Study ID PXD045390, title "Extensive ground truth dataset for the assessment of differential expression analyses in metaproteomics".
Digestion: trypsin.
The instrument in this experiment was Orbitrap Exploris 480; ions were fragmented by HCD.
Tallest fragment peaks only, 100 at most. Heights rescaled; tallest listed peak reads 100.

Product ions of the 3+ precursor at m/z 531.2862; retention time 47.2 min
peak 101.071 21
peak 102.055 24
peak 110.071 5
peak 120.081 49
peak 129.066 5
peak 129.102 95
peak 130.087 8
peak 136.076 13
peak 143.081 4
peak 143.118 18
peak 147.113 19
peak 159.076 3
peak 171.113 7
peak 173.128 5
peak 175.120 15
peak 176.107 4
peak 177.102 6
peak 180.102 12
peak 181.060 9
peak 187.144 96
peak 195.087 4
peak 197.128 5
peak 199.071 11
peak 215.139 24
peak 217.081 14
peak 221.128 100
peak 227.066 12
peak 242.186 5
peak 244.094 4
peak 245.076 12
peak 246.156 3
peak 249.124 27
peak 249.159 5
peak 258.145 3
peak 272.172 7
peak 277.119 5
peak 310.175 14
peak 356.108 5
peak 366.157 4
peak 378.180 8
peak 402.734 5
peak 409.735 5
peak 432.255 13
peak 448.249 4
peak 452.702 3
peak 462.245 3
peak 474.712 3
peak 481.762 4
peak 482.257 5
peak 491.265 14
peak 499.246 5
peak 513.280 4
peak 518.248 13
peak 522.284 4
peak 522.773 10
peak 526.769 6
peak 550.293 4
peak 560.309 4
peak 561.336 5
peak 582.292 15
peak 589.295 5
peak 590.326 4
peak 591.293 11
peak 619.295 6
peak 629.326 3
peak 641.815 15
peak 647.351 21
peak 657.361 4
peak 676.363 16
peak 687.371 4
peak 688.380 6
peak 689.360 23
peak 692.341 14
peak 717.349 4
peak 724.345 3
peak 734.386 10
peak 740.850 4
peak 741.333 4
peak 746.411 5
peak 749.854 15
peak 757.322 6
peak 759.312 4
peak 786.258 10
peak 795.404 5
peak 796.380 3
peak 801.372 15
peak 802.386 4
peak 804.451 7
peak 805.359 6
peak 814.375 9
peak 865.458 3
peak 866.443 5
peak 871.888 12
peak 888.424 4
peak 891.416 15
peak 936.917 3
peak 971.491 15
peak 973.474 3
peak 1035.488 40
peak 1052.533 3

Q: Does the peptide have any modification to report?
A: Yes. Modification(s): oxidation on M9.

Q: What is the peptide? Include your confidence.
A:
#1 TLTLKPSGM[+15.9949]SQGTVR | 99%

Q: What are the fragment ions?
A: 187.144 is a2+, 1035.488 is y10+, 215.139 is b2+, 689.360 is y13++, 647.351 is y6+, 101.071 is Q immonium, 582.292 is y11++, 971.491 is y10-CH4SO+, 175.120 is y1+, 432.255 is y4+, 518.248 is y10++, 197.128 is b2-H2O+, 560.309 is y5+, 550.293 is y11-CH4SO++, 657.361 is y13-CH4SO++, 629.326 is y6-H2O+, 258.145 is int. GTV

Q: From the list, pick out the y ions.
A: y1, y4, y5, y6, y10, y11 and y13.

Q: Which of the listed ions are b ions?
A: b2.

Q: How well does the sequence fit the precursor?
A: Theoretical m/z = 531.2873, thus error = -2.0 ppm.